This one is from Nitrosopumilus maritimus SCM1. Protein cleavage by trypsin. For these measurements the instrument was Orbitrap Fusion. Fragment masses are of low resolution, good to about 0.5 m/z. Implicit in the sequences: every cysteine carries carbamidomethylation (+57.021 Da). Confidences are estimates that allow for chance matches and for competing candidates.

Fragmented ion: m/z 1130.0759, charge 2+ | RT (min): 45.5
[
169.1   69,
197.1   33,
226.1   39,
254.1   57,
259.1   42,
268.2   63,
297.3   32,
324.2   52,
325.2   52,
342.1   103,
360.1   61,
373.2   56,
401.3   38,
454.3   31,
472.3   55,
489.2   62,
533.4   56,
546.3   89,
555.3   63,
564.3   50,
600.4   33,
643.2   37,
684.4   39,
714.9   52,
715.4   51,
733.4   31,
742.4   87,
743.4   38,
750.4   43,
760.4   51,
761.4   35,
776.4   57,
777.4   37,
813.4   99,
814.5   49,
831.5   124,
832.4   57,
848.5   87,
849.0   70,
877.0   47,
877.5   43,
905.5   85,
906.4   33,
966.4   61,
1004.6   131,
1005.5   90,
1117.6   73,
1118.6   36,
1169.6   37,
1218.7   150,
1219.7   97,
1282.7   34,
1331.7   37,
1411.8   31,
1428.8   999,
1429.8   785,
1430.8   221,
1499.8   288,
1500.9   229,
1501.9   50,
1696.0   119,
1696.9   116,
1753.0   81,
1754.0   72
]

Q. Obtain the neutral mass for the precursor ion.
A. First m/z − 1.00728, then × 2: 2258.137 Da.

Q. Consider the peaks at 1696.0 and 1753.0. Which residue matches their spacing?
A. It works out to 57.0, which fits glycine (G) (residue mass 57.0).

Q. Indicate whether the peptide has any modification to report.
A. Negative.

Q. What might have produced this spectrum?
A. EETFGPVAPITIVENESDAIK
Probability correct: 99%

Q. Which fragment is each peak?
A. 533.4 [y(5)], 776.4 [y(7)], 905.5 [y(8)], 1004.6 [y(9)], 1117.6 [y(10)], 1218.7 [y(11)], 1331.7 [y(12)], 1428.8 [y(13)], 714.9 [y(13)(2+)], 1499.8 [y(14)], 750.4 [y(14)(2+)], 1696.0 [y(16)], 848.5 [y(16)(2+)], 1753.0 [y(17)], 877.0 [y(17)(2+)], 259.1 [b(2)], 360.1 [b(3)], 564.3 [b(5)], 760.4 [b(7)], 831.5 [b(8)], 1411.8 [y(13)-NH3], 342.1 [b(3)-H2O], 489.2 [b(4)-H2O], 546.3 [b(5)-H2O], 643.2 [b(6)-H2O], 742.4 [b(7)-H2O], 813.4 [b(8)-H2O], 777.4 [y(7) 13C], 832.4 [b(8) 13C], 906.4 [y(8) 13C], 1005.5 [y(9) 13C], 1118.6 [y(10) 13C], 1219.7 [y(11) 13C], 1429.8 [y(13) 13C], 1500.9 [y(14) 13C], 1696.9 [y(16) 13C], 1754.0 [y(17) 13C]

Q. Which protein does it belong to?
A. Aldehyde dehydrogenase (Nmar_1608, A9A626), residues 337 to 357.